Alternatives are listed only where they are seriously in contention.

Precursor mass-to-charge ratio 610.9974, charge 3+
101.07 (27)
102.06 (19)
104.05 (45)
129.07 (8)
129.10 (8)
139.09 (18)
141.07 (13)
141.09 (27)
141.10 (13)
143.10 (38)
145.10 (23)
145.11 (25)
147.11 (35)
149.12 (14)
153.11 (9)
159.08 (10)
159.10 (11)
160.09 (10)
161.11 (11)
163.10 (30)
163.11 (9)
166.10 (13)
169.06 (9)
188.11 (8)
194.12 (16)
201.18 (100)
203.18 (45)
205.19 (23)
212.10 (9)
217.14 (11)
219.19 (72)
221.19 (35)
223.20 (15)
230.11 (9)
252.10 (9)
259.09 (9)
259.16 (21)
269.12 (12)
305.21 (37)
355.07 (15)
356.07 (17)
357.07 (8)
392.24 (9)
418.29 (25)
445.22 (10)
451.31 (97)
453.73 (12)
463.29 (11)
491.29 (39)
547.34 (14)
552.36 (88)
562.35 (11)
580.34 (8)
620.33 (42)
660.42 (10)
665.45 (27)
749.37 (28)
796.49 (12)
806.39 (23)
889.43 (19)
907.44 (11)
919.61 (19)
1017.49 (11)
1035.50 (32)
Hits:
- [iTRAQ8plex]-WEEGTQMLTK[iTRAQ8plex]	99%
Mods: an iTRAQ 8-plex tag on the N-terminus and an iTRAQ 8-plex tag on K10 | Precursor error: -5.6 ppm | Matched intensity: 39% | From protein: Universal stress protein (MAE_48380, B0JVR7) | Location: 52-61 | Taxon: Microcystis aeruginosa | Stretches of unproven order: none
Peak identities:
101.07 (27) "Imm-Q"
102.06 (19) "Imm-E"
104.05 (45) "Imm-M"
129.07 (8) "?"
129.10 (8) "?"
139.09 (18) "?"
141.07 (13) "?"
141.09 (27) "?"
141.10 (13) "?"
143.10 (38) "?"
145.10 (23) "?"
145.11 (25) "?"
147.11 (35) "?"
149.12 (14) "?"
153.11 (9) "?"
159.08 (10) "?"
159.10 (11) "?"
160.09 (10) "?"
161.11 (11) "?"
163.10 (30) "?"
163.11 (9) "?"
166.10 (13) "?"
169.06 (9) "?"
188.11 (8) "?"
194.12 (16) "?"
201.18 (100) "?"
203.18 (45) "?"
205.19 (23) "?"
212.10 (9) "?"
217.14 (11) "?"
219.19 (72) "?"
221.19 (35) "?"
223.20 (15) "?"
230.11 (9) "?"
252.10 (9) "?"
259.09 (9) "?"
259.16 (21) "?"
269.12 (12) "?"
305.21 (37) "whole tag"
355.07 (15) "?"
356.07 (17) "?"
357.07 (8) "?"
392.24 (9) "?"
418.29 (25) "?"
445.22 (10) "?"
451.31 (97) "y1"
453.73 (12) "?"
463.29 (11) "a1"
491.29 (39) "b1"
547.34 (14) "?"
552.36 (88) "y2"
562.35 (11) "?"
580.34 (8) "?"
620.33 (42) "b2"
660.42 (10) "?"
665.45 (27) "y3"
749.37 (28) "b3"
796.49 (12) "y4"
806.39 (23) "b4"
889.43 (19) "b5-H2O"
907.44 (11) "b5"
919.61 (19) "?"
1017.49 (11) "b6-H2O"
1035.50 (32) "b6"

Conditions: Source species: Microcystis aeruginosa. Sample details: strain: FACHB-905; material: cells; medium: BG-11 with varied phosphorus; time: 7 days; mixed conditions: phosphorus 5.4 mg/L (2 replicates), 0.054 mg/L (3 replicates), 0 mg/L (3 replicates); fraction: SCX fraction 7. The proteins were cleaved with trypsin. Acquisition details: instrument Q Exactive HF, fragmentation HCD.